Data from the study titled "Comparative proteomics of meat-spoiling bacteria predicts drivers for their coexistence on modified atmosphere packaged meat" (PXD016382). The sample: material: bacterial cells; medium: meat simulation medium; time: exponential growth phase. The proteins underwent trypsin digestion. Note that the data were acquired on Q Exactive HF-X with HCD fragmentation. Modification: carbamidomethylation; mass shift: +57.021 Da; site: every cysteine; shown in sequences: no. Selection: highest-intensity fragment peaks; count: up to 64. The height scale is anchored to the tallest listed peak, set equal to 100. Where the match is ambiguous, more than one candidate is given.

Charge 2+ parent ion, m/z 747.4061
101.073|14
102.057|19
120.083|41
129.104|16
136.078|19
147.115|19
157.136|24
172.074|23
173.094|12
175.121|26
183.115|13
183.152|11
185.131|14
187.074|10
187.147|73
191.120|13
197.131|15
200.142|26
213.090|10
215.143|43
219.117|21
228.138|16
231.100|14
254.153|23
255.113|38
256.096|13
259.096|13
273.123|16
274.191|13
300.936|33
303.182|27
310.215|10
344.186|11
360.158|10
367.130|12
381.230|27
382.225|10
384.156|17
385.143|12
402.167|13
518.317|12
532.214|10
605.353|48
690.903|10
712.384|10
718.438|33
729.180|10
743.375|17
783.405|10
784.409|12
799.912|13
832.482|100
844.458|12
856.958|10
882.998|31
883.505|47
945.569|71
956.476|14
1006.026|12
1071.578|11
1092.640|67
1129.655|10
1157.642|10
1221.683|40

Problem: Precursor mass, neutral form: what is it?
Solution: The value is 1492.798 Da, the product of (m/z − 1.00728) and 2.

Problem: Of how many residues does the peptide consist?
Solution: A total of 13 residues.

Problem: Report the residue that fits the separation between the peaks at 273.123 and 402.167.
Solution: Gap: 129.044 | Match: glutamate (E) | Residue mass: 129.043

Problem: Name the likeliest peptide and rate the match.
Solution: NGTEFINLSMIVR, probability 99%

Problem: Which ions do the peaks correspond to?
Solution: 175.121 is y1+, 274.191 is y2+, 518.317 is y4+, 605.353 is y5+, 718.438 is y6+, 832.482 is y7+, 945.569 is y8+, 1092.640 is y9+, 1221.683 is y10+, 172.074 is b2+, 273.123 is b3+, 402.167 is b4+, 255.113 is b3-H2O+, 256.096 is b3-NH3+, 384.156 is b4-H2O+, 385.143 is b4-NH3+, 532.214 is b5-NH3+, 200.142 is int. IN-CO, 213.090 is int. TE-H2O, 228.138 is int. IN, 231.100 is int. TE, 102.057 is imm(E), 120.083 is imm(F)

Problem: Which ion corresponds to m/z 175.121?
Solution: At m/z 175.121: y1+, corresponding to the last residue (R), charge 1+.

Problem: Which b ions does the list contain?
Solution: b2, b3 and b4.

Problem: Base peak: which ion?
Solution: m/z 832.482 corresponds to y7+, i.e. the last 7 residues (NLSMIVR), charge 1+.

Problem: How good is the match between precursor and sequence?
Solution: Using the theoretical m/z of 747.3927, one obtains an error of +18.0 ppm.